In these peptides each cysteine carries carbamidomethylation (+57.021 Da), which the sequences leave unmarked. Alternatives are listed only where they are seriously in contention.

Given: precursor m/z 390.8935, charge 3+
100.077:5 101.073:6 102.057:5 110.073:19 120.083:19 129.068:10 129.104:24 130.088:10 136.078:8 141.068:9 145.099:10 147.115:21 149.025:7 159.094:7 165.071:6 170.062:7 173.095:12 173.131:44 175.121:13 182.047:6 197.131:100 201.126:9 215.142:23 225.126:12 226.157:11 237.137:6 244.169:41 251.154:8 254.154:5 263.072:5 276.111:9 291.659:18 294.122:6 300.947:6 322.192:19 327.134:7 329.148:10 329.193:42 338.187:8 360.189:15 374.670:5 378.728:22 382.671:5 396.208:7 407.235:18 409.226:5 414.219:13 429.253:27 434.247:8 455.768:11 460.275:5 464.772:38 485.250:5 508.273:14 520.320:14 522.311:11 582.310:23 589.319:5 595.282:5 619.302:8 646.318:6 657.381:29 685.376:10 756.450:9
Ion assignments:
- 147.115: y1 +K
- 244.169: y2 +P
- 407.235: y3 +Y
- 520.320: y4 +L
- 657.381: y5 +H
- 329.193: y5 2+
- 756.450: y6 +V
- 378.728: y6 2+
- 429.253: y7 2+ +T
- 464.772: y8 2+ +A
- 129.104: y1-H2O
- 130.088: y1-NH3
- 226.157: y2-H2O
- 455.768: y8-H2O 2+
- 225.126: b2-H2O
- 102.057: a1
- 215.142: a2
- 338.187: int(TVH)
- 409.226: int(ATVH)
- 414.219: int(HLY)
- 110.073: H immonium
- 136.078: Y immonium
Match: ELATVHLYPK
Assignment confidence: confident
PTMs: none; Theoretical neutral mass: 1169.6445 Da; Mass error: +12.1 ppm; Cleavages seen: 8 of 9; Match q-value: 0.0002; Protein: Peptidase (CNY62_04245, A0A1D2LLM6); Position in protein: 176-185; Measured neutral mass: 1169.659 Da; Order not fixed by the main ion series: E1-L2

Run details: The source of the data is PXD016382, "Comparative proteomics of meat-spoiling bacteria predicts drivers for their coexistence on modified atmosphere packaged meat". Sample conditions: material: bacterial cells; medium: meat simulation medium; time: exponential growth phase. Proteolytic enzyme: trypsin. Fragmentation was carried out by HCD, with Q Exactive HF-X as the instrument.